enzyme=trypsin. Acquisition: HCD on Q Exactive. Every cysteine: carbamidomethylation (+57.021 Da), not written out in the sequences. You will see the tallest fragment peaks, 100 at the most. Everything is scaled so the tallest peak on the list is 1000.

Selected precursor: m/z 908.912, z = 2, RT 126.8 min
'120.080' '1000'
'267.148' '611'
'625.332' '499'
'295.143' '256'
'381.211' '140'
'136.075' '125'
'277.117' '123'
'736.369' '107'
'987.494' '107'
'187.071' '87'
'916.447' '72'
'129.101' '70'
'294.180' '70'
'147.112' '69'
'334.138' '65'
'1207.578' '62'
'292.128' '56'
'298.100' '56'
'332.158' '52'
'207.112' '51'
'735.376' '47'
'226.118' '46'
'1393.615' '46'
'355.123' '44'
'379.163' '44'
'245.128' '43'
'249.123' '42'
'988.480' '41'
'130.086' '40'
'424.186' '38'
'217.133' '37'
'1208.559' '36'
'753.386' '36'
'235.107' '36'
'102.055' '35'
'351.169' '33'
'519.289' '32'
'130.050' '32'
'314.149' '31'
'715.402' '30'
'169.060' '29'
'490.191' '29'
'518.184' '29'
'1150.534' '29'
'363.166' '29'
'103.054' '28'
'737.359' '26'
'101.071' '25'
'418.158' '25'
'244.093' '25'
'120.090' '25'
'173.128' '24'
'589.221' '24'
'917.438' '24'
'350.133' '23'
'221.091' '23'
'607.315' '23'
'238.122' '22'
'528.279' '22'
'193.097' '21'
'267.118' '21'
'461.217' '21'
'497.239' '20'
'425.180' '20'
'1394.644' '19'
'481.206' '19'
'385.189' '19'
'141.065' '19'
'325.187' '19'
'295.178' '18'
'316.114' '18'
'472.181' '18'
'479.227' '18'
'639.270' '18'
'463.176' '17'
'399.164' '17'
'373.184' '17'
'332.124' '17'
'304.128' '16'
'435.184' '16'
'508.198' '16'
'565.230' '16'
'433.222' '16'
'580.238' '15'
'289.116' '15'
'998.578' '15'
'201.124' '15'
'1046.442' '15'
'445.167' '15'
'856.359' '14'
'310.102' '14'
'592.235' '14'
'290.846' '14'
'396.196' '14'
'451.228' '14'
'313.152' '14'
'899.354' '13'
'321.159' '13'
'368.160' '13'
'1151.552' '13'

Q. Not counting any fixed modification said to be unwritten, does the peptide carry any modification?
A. None.

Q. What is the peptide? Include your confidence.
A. FFEGEGYAYQPFSFK (0.99)

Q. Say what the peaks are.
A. 101.071 immonium Q, 102.055 immonium E, 120.080 immonium F, 129.101 y1-H2O, 130.086 y1-NH3, 136.075 immonium Y, 147.112 y1, 169.060 internal-EG-H2O, 187.071 internal-EG, 193.097 internal-GY-CO, 207.112 internal-YA-CO, 217.133 internal-PF-CO, 221.091 internal-GY, 226.118 internal-QP, 235.107 internal-YA, 244.093 internal-GEG, 245.128 internal-PF, 249.123 internal-FE-CO, 267.148 a2, 277.117 internal-FE, 292.128 internal-YQ, 294.180 y2, 295.143 b2, 298.100 internal-EGE-H2O, 314.149 internal-PFS-H2O, 316.114 internal-EGE, 332.124 internal-EGY-H2O, 332.158 internal-PFS, 334.138 internal-FEG, 350.133 internal-EGY, 363.166 internal-AYQ, 373.184 internal-QPF, 381.211 y3, 396.196 a3, 424.186 b3, 463.176 internal-FEGE, 479.227 internal-PFSF, 481.206 b4, 528.279 y4, 592.235 b5-H2O, 607.315 y5-H2O, 625.332 y5, 735.376 y6-H2O, 736.369 y6-NH3, 753.386 y6, 916.447 y7, 987.494 y8, 1207.578 y10, 1393.615 y12

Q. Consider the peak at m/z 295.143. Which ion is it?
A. That peak, m/z 295.143, is b2: the first 2 residues (FF), charge 1+.

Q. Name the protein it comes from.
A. V-type proton ATPase subunit a (DASC09_010500, A0AAV5QH69, Saccharomycopsis crataegensis), residues 812 to 826.

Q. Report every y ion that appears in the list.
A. y1, y2, y3, y4, y5, y6, y7, y8, y10 and y12.